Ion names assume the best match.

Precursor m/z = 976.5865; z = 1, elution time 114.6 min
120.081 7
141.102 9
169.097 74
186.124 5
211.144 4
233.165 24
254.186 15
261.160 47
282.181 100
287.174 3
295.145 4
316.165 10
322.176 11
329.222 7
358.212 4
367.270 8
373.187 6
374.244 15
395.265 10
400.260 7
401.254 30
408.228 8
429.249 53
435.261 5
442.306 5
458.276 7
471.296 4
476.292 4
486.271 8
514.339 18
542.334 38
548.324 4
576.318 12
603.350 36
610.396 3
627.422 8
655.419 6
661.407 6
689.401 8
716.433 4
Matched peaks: y(3) (322.176) | y(4) (435.261) | y(6) (603.350) | y(7) (716.433) | b(2) (261.160) | b(3) (374.244) | b(4) (471.296) | b(5) (542.334) | b(6) (655.419) | a(2) (233.165) | a(5) (514.339) | a(6) (627.422) | internal LPA (282.181) | internal LLPA (395.265) | internal PAIF (429.249) | internal PAIFG (486.271) | F immonium (120.081)
Call: FLLPAIFGV
ID confidence: 0.99
Next best: nothing close
Elemental formula: C51H77N9O10
Theoretical neutral mass: 975.5793 Da
Mass error: -0.1 ppm
Cleavages seen: 5 of 8
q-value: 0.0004
Protein match: Sodium-dependent phosphate transport protein 1 (SLC17A1, Q14916)
Residues: 345-353
Protein's organism: Homo sapiens
Measured neutral mass: 975.579 Da
Order taken from the database: F1-L2, F7-V9

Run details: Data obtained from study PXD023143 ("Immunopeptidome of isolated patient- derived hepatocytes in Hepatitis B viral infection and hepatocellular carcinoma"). The sample under study is from Homo sapiens. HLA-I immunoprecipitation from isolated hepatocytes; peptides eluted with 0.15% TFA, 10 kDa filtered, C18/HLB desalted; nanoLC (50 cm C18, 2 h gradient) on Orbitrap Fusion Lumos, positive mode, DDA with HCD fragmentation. The sample: extract: HLA-I bound peptides (immunoprecipitation). The samples were not digested with a protease. Fragment spectra were generated by HCD and measured on Orbitrap Fusion Lumos.